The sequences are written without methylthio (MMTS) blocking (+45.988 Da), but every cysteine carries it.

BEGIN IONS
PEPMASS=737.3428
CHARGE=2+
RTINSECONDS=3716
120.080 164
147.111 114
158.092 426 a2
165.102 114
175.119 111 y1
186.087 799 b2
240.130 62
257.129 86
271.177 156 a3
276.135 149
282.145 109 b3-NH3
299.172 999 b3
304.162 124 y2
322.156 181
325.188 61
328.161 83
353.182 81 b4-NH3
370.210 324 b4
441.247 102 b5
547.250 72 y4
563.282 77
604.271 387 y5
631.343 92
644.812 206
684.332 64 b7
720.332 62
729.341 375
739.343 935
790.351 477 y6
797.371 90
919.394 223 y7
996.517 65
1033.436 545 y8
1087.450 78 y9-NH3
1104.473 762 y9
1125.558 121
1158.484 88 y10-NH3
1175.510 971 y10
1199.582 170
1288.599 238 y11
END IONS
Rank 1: NALAANEWGNEER (99%)
Mods: none; Formula: C61H92N20O23; Calculated mass: 1472.6644 Da; Precursor error: +4.5 ppm; Cleavages seen: 10 of 12; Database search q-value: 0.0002; Observed mass: 1472.671 Da; Residues whose order the peaks leave open: N1-A2, N10-E11

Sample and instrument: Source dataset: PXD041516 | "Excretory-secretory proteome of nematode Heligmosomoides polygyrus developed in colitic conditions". The sample was prepared from Heligmosomoides polygyrus bakeri. Conditions of this sample: material: excretory-secretory products; time: L4 stage (6 days post infection). Proteins were proteolysed with trypsin. The instrument in this experiment was LTQ Orbitrap Elite.